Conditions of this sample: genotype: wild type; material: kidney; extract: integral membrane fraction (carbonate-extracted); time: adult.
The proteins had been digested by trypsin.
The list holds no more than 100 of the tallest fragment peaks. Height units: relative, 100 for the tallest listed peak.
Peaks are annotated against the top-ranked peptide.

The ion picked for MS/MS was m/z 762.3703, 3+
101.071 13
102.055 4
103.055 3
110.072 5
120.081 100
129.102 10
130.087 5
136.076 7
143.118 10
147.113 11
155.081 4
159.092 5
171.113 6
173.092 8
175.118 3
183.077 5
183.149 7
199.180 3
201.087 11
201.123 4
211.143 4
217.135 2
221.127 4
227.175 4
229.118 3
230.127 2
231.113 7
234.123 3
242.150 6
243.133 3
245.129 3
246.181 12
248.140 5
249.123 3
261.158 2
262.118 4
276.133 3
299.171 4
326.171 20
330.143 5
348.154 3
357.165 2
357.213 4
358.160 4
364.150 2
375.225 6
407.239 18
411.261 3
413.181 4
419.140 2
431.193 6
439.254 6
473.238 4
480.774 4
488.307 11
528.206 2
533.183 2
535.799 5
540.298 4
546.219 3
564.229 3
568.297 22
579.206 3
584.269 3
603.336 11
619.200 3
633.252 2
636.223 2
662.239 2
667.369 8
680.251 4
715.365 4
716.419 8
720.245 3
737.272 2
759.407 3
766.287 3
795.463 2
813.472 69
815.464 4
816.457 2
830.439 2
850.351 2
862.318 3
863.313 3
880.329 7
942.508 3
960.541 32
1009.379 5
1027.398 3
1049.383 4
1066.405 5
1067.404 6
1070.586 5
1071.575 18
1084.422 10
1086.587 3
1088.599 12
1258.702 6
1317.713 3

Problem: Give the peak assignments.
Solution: 147.11 is y1 +K, 246.18 is y2 +V, 375.23 is y3 +E, 488.31 is y4 +L, 603.34 is y5 +D, 716.42 is y6 +L, 813.47 is y7 +P, 407.24 is y7 2+, 960.54 is y8 +F, 480.77 is y8 2+, 1088.60 is y9 +Q, 1258.70 is y11 +GI, 201.09 is b2 +EA, 348.15 is b3 +F, 564.23 is b5 +TD, 766.29 is b7 +SD, 880.33 is b8 +N, 1027.40 is b9 +F, 1084.42 is b10 +G, 129.10 is y1-H2O, 130.09 is y1-NH3, 357.21 is y3-H2O, 795.46 is y7-H2O, 1070.59 is y9-H2O, 1071.58 is y9-NH3, 535.80 is y9-H2O 2+, 183.08 is b2-H2O, 330.14 is b3-H2O, 431.19 is b4-H2O, 546.22 is b5-H2O, 633.25 is b6-H2O, 862.32 is b8-H2O, 863.31 is b8-NH3, 1066.41 is b10-H2O, 1067.40 is b10-NH3, 102.06 is a1, 173.09 is a2, 143.12 is GI-CO internal, 171.11 is GI internal, 183.15 is PL-CO internal, 201.12 is LD-CO internal, 211.14 is PL internal, 217.14 is FP-CO internal, 221.13 is FT-CO internal, 229.12 is LD internal, 231.11 is FT-H2O internal, 234.12 is NF-CO internal, 242.15 is IQ internal, 243.13 is LE internal, 245.13 is FP internal, 248.14 is QF-CO internal, 249.12 is FT internal, 262.12 is NF internal, 276.13 is QF internal, 299.17 is GIQ internal, 326.17 is PLD internal, 358.16 is DLE internal, 364.15 is FTD internal, 419.14 is TDSD internal, 439.25 is PLDL internal, 473.24 is FPLD internal, 568.30 is PLDLE internal, 667.37 is PLDLEV internal, 101.07 is imm Q, 120.08 is imm F

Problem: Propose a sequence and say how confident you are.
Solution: EAFTDSDNFGIQFPLDLEVK 0.99

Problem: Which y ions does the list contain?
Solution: y1, y2, y3, y4, y5, y6, y7, y8, y9 and y11.

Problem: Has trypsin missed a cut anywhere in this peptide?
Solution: It has none.

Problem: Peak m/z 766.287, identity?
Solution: m/z 766.287 represents b7, namely the first 7 residues (EAFTDSD), charge 1+.